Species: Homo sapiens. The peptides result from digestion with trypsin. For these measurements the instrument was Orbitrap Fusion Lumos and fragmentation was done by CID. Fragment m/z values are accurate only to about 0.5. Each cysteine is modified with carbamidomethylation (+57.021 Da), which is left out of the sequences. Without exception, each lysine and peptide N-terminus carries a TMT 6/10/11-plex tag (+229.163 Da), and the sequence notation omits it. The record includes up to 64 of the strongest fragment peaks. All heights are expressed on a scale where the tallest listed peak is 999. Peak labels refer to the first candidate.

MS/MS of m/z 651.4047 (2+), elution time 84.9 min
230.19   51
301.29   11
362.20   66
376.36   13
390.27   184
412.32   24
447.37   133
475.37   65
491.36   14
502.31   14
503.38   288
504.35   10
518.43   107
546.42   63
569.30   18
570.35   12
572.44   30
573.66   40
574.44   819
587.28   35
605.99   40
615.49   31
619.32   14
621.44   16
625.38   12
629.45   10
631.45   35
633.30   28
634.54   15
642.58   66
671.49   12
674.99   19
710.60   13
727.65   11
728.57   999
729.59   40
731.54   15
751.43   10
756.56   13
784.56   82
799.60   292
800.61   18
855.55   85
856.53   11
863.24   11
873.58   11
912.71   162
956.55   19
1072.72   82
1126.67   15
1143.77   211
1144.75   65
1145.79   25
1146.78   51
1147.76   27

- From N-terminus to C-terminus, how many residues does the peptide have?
  8 residues.

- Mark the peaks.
  y1 +K 376.36, y2 +A 447.37, y3 +A 518.43, y4 +I 631.45, y5 +P 728.57, y6 +A 799.60, y7 +L 912.71, b1 +C 390.27, b2 +L 503.38, b3 +A 574.44, b4 +P 671.49, b5 +I 784.56, b6 +A 855.55, a1 362.20, a2 475.37, a3 546.42, precursor-18^2+ 642.58, b2 13C 504.35, y5 13C 729.59, y6 13C 800.61, b6 13C 856.53

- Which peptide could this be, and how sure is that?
    CLAPIAAK 99%

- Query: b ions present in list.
  b1, b2, b3, b4, b5 and b6.